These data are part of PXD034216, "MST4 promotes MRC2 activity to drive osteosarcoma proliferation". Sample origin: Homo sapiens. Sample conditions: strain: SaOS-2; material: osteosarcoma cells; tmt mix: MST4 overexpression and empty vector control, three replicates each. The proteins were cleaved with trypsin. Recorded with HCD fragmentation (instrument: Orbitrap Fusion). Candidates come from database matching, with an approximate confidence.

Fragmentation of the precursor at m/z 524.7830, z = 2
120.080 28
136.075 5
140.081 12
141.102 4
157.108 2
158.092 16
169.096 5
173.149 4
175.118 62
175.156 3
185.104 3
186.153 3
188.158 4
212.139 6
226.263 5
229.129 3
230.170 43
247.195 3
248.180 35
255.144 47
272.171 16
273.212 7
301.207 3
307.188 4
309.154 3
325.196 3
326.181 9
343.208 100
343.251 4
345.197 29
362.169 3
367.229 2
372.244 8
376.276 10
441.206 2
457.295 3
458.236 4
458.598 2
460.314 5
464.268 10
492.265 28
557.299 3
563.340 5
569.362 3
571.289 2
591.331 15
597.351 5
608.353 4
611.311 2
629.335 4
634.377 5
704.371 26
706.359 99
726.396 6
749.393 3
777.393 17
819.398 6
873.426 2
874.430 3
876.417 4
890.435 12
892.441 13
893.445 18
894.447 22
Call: (+229.16)-DFVDAPR
How sure: confident, 99%
Chemical formula: C44[13C]4H74N11[15N]O14
Calculated monoisotopic mass: 1047.5552 Da
Matched intensity: 70%
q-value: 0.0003
Organism: Homo sapiens
Interpreted peaks: imm. F 120.080, internal AP-CO 141.102, y1-H2O 157.108, y1-NH3 158.092, internal AP 169.096, y1 175.118, intact tag 230.170, y2-NH3 255.144, y2 272.171, y3-H2O 325.196, y3-NH3 326.181, y3 343.208, b1 345.197, internal FVD 362.169, y4-NH3 441.206, y4 458.236, a2 464.268, b2 492.265, y5 557.299, a3 563.340, b3 591.331, y6 704.371, b4 706.359, b5 777.393